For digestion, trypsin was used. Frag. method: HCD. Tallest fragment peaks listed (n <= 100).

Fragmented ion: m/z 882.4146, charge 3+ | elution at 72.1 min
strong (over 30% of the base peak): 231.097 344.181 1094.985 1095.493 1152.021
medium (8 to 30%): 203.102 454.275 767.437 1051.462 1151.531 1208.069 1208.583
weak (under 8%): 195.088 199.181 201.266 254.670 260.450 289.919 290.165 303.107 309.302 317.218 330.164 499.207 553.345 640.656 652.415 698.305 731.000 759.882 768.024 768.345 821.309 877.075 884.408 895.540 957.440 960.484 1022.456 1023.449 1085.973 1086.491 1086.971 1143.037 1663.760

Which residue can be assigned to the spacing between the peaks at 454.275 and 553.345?
They sit 99.070 apart, and that matches valine (V) (residue mass 99.068).

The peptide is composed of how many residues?
Length: 23 residues.

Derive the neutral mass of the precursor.
From (m/z − 1.00728) × 3 we get 2644.222 Da.

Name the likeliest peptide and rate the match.
1. TEIISGMNHMYEDNDKDVVHGLK: 99%

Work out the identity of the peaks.
internal-HG = 195.09 | a2 = 203.10 | b2 = 231.10 | y3 = 317.22 | b3 = 344.18 | y4 = 454.28 | y5 = 553.35 | y6 = 652.42 | y7 = 767.44 | y20 3+ = 768.02 | y8 = 895.54 | y16 2+ = 957.44 | y18 2+ = 1051.46 | y19-H2O 2+ = 1085.97 | y19 2+ = 1094.99 | y19 2+ 13C = 1095.49 | y20 2+ = 1151.53 | y21 2+ = 1208.07